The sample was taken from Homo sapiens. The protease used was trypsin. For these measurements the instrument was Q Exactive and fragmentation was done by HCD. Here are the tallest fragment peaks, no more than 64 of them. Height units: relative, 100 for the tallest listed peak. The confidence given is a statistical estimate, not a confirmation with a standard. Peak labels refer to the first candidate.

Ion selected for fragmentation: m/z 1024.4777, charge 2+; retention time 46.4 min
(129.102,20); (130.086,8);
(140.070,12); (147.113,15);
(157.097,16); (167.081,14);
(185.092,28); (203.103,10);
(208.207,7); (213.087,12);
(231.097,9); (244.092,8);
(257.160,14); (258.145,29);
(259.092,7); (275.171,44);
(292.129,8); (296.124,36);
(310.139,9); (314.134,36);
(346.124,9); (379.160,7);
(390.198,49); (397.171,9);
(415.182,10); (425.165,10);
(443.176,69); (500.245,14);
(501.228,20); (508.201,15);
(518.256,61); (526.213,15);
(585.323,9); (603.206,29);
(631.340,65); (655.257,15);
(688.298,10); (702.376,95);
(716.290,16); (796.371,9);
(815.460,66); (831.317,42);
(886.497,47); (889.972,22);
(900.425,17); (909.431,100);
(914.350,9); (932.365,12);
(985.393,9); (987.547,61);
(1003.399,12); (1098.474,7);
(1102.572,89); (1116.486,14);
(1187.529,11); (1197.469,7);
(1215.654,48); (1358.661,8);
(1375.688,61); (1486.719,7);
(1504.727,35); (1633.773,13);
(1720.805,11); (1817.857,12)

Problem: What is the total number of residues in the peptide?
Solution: Residues: 18.

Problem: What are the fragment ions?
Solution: 147.11 (y1), 275.17 (y2), 390.20 (y3), 518.26 (y4), 631.34 (y5), 702.38 (y6), 815.46 (y7), 886.50 (y8), 987.55 (y9), 1102.57 (y10), 1215.65 (y11), 1375.69 (y12), 1504.73 (y13), 1633.77 (y14), 1720.81 (y15), 1817.86 (y16), 909.43 (y16²⁺), 231.10 (b2), 415.18 (b4), 129.10 (y1-H2O), 130.09 (y1-NH3), 257.16 (y2-H2O), 258.15 (y2-NH3), 500.25 (y4-H2O), 501.23 (y4-NH3), 1358.66 (y12-NH3), 1486.72 (y13-H2O), 900.43 (y16-H2O²⁺), 213.09 (b2-H2O), 310.14 (b3-H2O), 397.17 (b4-H2O), 526.21 (b5-H2O), 655.26 (b6-H2O), 203.10 (a2), 157.10 (internal PS-CO), 167.08 (internal PS-H2O), 185.09 (internal PS), 244.09 (internal QD), 259.09 (internal EE), 296.12 (internal PSE-H2O), 314.13 (internal PSE), 346.12 (internal SEE), 443.18 (internal PSEE), 603.21 (internal PSEEC[+57.0215]), 716.29 (internal PSEEC[+57.0215]L)

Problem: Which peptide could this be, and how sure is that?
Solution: ETPSEEC[+57.0215]LDTALALQDQK (secure)

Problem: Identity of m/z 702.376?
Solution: The peak at m/z 702.376 is y6: the last 6 residues (ALQDQK), charge 1+.

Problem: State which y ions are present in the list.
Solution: y1, y2, y3, y4, y5, y6, y7, y8, y9, y10, y11, y12, y13, y14, y15 and y16.